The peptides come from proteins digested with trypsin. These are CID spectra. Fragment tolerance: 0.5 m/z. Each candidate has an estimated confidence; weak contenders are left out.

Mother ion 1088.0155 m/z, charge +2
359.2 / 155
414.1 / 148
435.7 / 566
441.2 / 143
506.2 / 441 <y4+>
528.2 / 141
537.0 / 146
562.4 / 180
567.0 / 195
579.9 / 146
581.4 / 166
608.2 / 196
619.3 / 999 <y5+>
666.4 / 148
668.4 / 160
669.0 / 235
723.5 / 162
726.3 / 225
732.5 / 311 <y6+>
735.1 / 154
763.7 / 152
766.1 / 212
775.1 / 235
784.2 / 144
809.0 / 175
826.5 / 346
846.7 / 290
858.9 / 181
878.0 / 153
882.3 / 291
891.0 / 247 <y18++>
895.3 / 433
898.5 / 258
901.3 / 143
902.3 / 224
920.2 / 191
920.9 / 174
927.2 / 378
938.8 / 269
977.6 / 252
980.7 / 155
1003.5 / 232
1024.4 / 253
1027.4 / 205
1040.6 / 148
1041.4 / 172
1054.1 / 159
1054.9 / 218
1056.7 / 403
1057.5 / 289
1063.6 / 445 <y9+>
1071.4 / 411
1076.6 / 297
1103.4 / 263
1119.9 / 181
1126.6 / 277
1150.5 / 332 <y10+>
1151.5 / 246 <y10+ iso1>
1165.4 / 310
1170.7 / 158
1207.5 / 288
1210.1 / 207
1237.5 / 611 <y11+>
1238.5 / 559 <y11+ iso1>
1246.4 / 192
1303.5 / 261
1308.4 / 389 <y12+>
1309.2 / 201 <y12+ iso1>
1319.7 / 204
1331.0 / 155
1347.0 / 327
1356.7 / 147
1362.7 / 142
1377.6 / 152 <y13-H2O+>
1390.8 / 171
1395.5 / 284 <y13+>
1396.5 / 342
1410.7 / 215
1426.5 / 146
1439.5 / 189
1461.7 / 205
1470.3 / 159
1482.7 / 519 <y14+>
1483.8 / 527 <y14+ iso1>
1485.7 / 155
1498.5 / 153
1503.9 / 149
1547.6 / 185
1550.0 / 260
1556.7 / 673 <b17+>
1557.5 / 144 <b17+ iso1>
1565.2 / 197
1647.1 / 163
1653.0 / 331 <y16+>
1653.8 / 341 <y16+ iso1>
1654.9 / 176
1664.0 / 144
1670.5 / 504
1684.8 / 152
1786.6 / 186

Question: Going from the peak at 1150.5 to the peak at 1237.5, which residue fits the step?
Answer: Between the peaks lies a gap of 87.0, matching serine (S), for which the residue mass is 87.0.

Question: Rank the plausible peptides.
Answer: SSGYGAGLSSASSSEDILAM(ox)LR, 99%

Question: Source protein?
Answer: Collagen alpha-1(XVII) chain (Col17a1, Q07563), residues 1058 to 1079.

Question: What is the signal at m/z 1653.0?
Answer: The peak at m/z 1653.0 is y16+: the last 16 residues (GLSSASSSEDILAMLR), charge 1+.